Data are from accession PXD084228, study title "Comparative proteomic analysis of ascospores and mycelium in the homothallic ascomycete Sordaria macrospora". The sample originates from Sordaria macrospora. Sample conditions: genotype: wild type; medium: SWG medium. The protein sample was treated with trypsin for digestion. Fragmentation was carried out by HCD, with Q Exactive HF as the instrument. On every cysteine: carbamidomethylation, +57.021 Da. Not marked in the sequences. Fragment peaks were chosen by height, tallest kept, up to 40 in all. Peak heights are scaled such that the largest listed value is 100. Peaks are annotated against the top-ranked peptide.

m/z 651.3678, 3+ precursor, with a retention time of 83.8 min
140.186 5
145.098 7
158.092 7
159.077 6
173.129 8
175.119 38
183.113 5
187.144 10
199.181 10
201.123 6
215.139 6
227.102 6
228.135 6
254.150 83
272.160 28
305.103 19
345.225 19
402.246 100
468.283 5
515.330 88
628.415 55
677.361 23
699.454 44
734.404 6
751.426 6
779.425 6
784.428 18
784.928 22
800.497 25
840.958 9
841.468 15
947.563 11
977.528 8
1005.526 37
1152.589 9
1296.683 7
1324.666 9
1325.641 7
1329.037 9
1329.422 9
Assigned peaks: {"y1-NH3": 158.092, "b2": 159.077, "SL-CO internal": 173.129, "y1": 175.119, "SL-H2O internal": 183.113, "LT-CO internal": 187.144, "SL internal": 201.123, "LT internal": 215.139, "IGG internal": 228.135, "b3-H2O": 254.150, "b3": 272.160, "y3": 345.225, "y4": 402.246, "b5-H2O": 468.283, "y5": 515.330, "y6": 628.415, "y13^2": 677.361, "y7": 699.454, "y15^2": 784.428, "y15^2 M+1": 784.928, "y8": 800.497, "y9": 947.563, "a10": 977.528, "b10": 1005.526, "b11": 1152.589, "a13": 1296.683, "b13": 1324.666}
Proposed peptide: ASLLTLSAPEFTALIGGLR with a sodium ion in place of a proton (+21.982 Da) (unlocalised) - 90%